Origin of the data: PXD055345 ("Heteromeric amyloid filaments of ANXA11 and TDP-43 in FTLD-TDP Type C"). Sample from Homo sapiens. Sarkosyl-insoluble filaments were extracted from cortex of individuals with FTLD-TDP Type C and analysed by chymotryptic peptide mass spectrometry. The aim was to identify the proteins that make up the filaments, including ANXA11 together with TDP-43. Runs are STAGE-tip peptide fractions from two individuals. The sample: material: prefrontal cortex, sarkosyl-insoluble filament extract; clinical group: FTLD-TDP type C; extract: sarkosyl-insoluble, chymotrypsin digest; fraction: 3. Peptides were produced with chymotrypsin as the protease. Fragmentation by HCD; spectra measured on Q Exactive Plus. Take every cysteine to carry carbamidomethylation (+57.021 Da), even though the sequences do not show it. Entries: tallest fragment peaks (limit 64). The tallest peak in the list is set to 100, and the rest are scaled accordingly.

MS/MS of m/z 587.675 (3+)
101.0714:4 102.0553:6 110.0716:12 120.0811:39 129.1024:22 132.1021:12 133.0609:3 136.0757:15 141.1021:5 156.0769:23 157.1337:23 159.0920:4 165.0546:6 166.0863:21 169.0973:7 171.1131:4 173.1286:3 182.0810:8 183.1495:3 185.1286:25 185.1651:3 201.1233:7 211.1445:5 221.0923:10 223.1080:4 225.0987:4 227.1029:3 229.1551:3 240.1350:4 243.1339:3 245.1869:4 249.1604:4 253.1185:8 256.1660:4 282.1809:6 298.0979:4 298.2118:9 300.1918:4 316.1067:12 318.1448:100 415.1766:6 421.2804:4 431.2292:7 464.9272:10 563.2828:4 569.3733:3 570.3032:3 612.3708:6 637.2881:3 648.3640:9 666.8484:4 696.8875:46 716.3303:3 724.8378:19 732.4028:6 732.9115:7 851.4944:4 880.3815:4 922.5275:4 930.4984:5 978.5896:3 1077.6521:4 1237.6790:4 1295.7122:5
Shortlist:
#1 LAIAPPIIKQSTIVCH, 99%
Modifications: only the fixed ones
Molecular formula: C80H137N21O21S
Matched intensity: 32%
Cleavages seen: 8 of 15
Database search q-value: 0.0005
Protein: DNA damage-binding protein 1 (DDB1, Q16531)
Location: 246-261
Precursor neutral mass: 1760.003 Da
Cleavage: one end was not made by the enzyme
Order not shown by the fragments: L1-A2, P6-Q10, S11-I13
Annotation: 101.0714: Imm-Q, 110.0716: Imm-H, 156.0769: y1+, 157.1337: a2+, 185.1286: b2+, 256.1660: int(AIA), 282.1809: int(IAP), 298.0979: y2-H2O+, 298.2118: b3+, 316.1067: y2+, 415.1766: y3+, 421.2804: int(PPII), 648.3640: y11++, 696.8875: y12++, 716.3303: y6+, 732.4028: y13++, 1295.7122: y11+